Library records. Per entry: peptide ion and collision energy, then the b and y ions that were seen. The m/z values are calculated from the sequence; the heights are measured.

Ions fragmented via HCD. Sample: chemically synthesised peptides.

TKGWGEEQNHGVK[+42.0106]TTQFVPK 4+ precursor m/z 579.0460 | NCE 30
147.113 200 y1
230.150 260 b2
244.166 999 y2
287.171 20 b3
330.161 20 b6 2+
343.234 110 y3
360.208 20 y6 2+
394.682 10 b7 2+
473.251 50 b4
490.302 290 y4
498.576 30 b13 3+
530.272 20 b5
532.258 70 b14 3+
565.941 20 b15 3+
584.263 30 b10 2+
612.773 140 b11 2+
618.361 300 y5
659.315 70 b6
662.307 410 b12 2+
699.380 20 y12 2+
719.409 240 y6
747.360 360 b13 2+
763.410 20 y13 2+
797.884 140 b14 2+
820.456 170 y7
827.931 30 y14 2+
848.408 80 b15 2+
912.437 180 b16 2+
920.963 50 y16 2+
985.971 80 b17 2+

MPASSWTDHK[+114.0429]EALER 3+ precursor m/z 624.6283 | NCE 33
175.119 220 y1
229.101 70 b2
300.138 130 b3
304.162 60 y2
417.246 50 y3
488.283 200 y4
498.765 210 y7 2+
556.278 90 y8 2+
606.802 200 y9 2+
617.325 270 y5
699.842 230 y10 2+
743.358 330 y11 2+
786.874 929 y12 2+
822.392 999 y13 2+
859.463 290 y6
870.919 879 y14 2+
996.522 220 y7
1111.549 150 y8
1212.597 180 y9
1398.676 50 y10
1485.708 30 y11

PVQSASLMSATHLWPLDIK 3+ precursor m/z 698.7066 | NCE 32
147.113 460 y1
197.128 809 b2
260.197 999 y2
325.187 549 b3
375.224 150 y3
412.219 100 b4
483.256 50 b5
488.308 30 y4
511.295 60 y8 2+
561.819 60 y9 2+
570.288 100 b6
585.361 919 y5
597.338 60 y10 2+
605.798 160 b12 2+
640.854 130 y11 2+
662.340 50 b13 2+
706.374 160 y12 2+
762.916 100 y13 2+
771.440 450 y6
803.906 20 b15 2+
806.432 230 y14 2+
841.950 140 y15 2+
884.524 230 y7
885.466 320 y16 2+
949.496 250 y17 2+
999.030 80 y18 2+
1021.583 190 y8
1073.530 20 b11
1122.631 120 y9
1193.668 90 y10
1280.700 170 y11
1411.740 100 y12

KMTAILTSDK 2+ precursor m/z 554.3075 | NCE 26
147.113 210 y1
260.143 160 b2
262.140 50 y2
349.172 100 y3
361.190 50 b3
432.228 30 b4
450.219 160 y4
481.255 30 b9 2+
545.312 709 b5
563.304 200 y5
658.396 70 b6
676.388 120 y6
747.425 200 y7
759.443 40 b7
846.475 30 b8
848.472 999 y8
961.502 210 b9
979.513 899 y9

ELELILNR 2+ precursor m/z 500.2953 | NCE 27
175.119 60 y1
243.134 260 b2
258.169 30 y4 2+
289.162 210 y2
314.711 30 y5 2+
372.177 140 b3
402.246 999 y3
435.774 10 y7 2+
485.261 60 b4
515.330 819 y4
598.345 20 b5
628.414 589 y5
757.457 649 y6
870.541 10 y7

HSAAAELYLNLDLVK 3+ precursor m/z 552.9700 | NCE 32
147.113 190 y1
225.098 90 b2
246.181 90 y2
284.130 30 b6 2+
296.135 30 b3
340.672 60 b7 2+
359.265 110 y3
367.172 90 b4
407.755 30 y7 2+
422.203 60 b8 2+
438.210 230 b5
474.292 120 y4
567.252 999 b6
587.376 150 y5
680.336 849 b7
701.419 709 y6
814.503 529 y7
843.400 280 b8
956.484 30 b9
977.567 280 y8
1070.526 30 b10
1090.651 30 y9

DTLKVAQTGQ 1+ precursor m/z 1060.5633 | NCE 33
147.076 60 y1
204.098 50 y2
217.082 150 b2
305.146 130 y3
330.166 160 b3
433.204 60 y4
458.261 310 b4
504.241 50 y5
557.329 999 b5
603.310 60 y6
628.366 470 b6
731.405 160 y7
756.425 140 b7
844.489 40 y8
857.473 80 b8
914.494 40 b9
945.536 20 y9

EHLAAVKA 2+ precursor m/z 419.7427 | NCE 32
218.150 679 y2
267.109 999 b2
317.218 150 y3
355.221 230 y7 2+
380.193 430 b3
388.255 190 y4
451.230 330 b4
459.293 190 y5
522.267 609 b5
572.377 210 y6
621.336 150 b6

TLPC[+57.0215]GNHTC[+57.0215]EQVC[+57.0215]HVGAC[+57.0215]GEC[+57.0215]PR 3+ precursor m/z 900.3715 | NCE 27
215.139 285 b2
432.202 48 y3
571.745 95 y10 2+
618.266 48 y5
651.760 143 y11 2+
778.297 95 y6
847.845 238 b14 2+
849.334 95 y7
897.379 238 b15 2+
906.356 714 y8
909.861 48 y15 2+
960.384 95 y16 2+
961.409 95 b17 2+
1005.424 190 y9
1028.914 143 y17 2+
1085.935 48 y18 2+
1114.446 190 y19 2+
1142.483 95 y10
1194.461 95 y20 2+
1242.988 999 y21 2+
1302.514 95 y11
1557.624 48 b13

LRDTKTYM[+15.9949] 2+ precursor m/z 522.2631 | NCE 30
166.053 999 y1
270.192 80 b2
329.117 579 y2
358.208 110 b6 2+
385.219 180 b3
430.164 150 y3
439.740 430 b7 2+
465.721 60 y7 2+
486.267 70 b4
614.362 749 b5
659.307 90 y5
715.410 360 b6
774.334 140 y6
878.473 589 b7

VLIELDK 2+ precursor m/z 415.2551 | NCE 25
147.113 20 y1
213.160 290 b2
262.140 70 y2
309.179 30 y5 2+
365.721 20 y6 2+
375.224 110 y3
504.266 170 y4
617.350 999 y5
730.435 280 y6

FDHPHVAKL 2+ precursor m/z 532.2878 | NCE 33
132.102 120 y1
260.197 579 y2
263.103 100 b2
317.640 80 b5 2+
331.234 210 y3
332.711 70 y6 2+
367.174 140 b6 2+
400.162 999 b3
401.240 400 y7 2+
402.693 110 b7 2+
430.302 170 y4
458.754 90 y8 2+
466.741 240 b8 2+
497.214 40 b4
567.361 240 y5
634.273 599 b5
664.414 939 y6
733.342 549 b6
801.473 100 y7
804.379 659 b7
916.500 40 y8
932.474 50 b8